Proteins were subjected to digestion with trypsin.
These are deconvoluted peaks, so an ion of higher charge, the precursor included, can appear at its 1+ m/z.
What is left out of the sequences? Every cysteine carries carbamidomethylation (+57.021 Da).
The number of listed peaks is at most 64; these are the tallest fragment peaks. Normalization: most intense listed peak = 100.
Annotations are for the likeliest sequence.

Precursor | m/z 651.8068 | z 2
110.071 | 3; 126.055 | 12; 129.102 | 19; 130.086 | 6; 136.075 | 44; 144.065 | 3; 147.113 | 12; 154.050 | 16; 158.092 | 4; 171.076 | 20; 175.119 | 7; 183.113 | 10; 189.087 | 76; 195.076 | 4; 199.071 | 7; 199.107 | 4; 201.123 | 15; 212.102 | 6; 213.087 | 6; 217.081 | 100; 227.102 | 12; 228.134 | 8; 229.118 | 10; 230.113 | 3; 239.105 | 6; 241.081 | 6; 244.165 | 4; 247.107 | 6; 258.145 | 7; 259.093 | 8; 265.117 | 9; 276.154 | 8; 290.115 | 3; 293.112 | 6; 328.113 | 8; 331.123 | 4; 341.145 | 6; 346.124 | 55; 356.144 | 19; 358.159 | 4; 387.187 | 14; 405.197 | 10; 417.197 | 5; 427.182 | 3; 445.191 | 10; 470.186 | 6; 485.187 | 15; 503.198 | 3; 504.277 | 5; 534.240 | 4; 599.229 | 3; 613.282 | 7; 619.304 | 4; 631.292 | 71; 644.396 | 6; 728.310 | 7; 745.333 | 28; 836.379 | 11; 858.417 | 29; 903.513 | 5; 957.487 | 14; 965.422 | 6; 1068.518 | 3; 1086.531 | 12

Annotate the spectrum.
ion	m/z
y1-H2O	129.10
y1-NH3	130.09
y1	147.11
a2	189.09
b2-H2O	199.07
int. PE-CO	199.11
int. EV-CO	201.12
int. NP	212.10
b2	217.08
int. PE	227.10
int. LN	228.13
int. EV	229.12
int. EE-H2O	241.08
y2-H2O	258.15
int. EE	259.09
y2	276.15
b3-H2O	328.11
int. NPE	341.15
b3	346.12
int. PEE	356.14
int. EEV	358.16
y3-H2O	387.19
y3	405.20
a4	417.20
b4-H2O	427.18
b4	445.19
int. NPEE	470.19
int. PEEE	485.19
y4	534.24
y5-H2O	613.28
y5	631.29
y6-NH3	728.31
y6	745.33
y7	858.42
y8	957.49
y9-H2O	1068.52
y9	1086.53

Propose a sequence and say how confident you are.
{"SEEVLNPEEEK": "very high, 99%"}